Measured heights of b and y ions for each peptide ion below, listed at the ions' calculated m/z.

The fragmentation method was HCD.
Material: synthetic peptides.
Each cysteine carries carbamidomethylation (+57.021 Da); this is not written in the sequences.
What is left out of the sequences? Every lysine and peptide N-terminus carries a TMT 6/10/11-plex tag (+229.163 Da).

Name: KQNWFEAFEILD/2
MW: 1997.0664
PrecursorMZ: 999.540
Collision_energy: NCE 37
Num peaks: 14
247.129 7 y2
587.428 8 b1
646.364 100 b6^2+
681.882 91 b7^2+
715.487 4 b2
755.416 30 b8^2+
819.938 36 b9^2+
829.530 8 b3
876.480 2 b10^2+
1015.609 4 b4
1162.677 3 b5
1291.720 5 b6
1362.757 2 b7
1509.825 1 b8

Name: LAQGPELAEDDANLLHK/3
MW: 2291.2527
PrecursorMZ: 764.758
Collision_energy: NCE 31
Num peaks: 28
257.171 31 y2^2+
313.713 19 y3^2+
343.254 23 b1
370.255 7 y4^2+
376.276 64 y1
414.291 8 b2
427.276 6 y5^2+
462.795 21 y6^2+
513.335 100 y2
520.309 8 y7^2+
542.350 17 b3
577.822 8 y8^2+
599.371 10 b4
626.419 59 y3
642.343 6 y9^2+
677.862 5 y10^2+
739.503 19 y4
825.467 43 b6
853.546 10 y5
938.551 41 b7
958.999 8 b16^2+
975.510 8 y16^2+
1009.588 28 b8
1154.637 8 y8
1253.657 18 b10
1354.716 7 y10
1368.684 10 b11
1779.933 7 b15

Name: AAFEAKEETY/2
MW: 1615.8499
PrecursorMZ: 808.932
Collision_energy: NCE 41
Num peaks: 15
182.081 4 y1
301.207 79 b1
372.244 75 b2
519.313 50 b3
538.829 12 b6^2+
603.350 14 b7^2+
648.355 100 b4
667.871 12 b8^2+
718.395 6 b9^2+
719.393 43 b5
898.472 18 y5
969.509 18 y6
1098.552 6 y7
1245.620 7 y8
1316.657 6 y9

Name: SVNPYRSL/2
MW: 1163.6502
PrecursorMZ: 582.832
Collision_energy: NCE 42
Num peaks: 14
132.102 4 y1
219.134 6 y2
317.202 23 b1
375.235 2 y3
416.271 24 b2
473.769 11 b6^2+
517.285 3 b7^2+
530.314 100 b3
538.298 2 y4
627.366 4 b4
635.351 15 y5
749.394 6 y6
790.430 8 b5
848.462 5 y7

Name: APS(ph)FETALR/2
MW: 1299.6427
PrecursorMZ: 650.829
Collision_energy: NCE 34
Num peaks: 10
175.119 55 y1
288.203 6 y2
301.207 100 b1
359.240 6 y3
398.260 3 b2
460.288 31 y4
500.729 1 y8^2+
589.330 6 y5
736.399 13 y6
841.369 2 b5

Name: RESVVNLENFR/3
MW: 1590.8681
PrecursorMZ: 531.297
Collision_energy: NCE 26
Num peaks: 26
175.119 38 y1
193.639 6 b1^2+
258.161 23 b2^2+
301.677 18 b3^2+
322.187 5 y2
339.682 6 y5^2+
351.211 26 b4^2+
396.704 7 y6^2+
400.745 57 b5^2+
436.230 53 y3
446.238 6 y7^2+
457.766 67 b6^2+
514.309 53 b7^2+
515.314 5 b2
565.273 62 y4
578.830 100 b8^2+
635.851 85 b9^2+
678.357 44 y5
701.414 10 b4
709.385 47 b10^2+
792.400 69 y6
800.483 9 b5
891.468 22 y7
914.526 8 b6
990.537 7 y8
1077.569 9 y9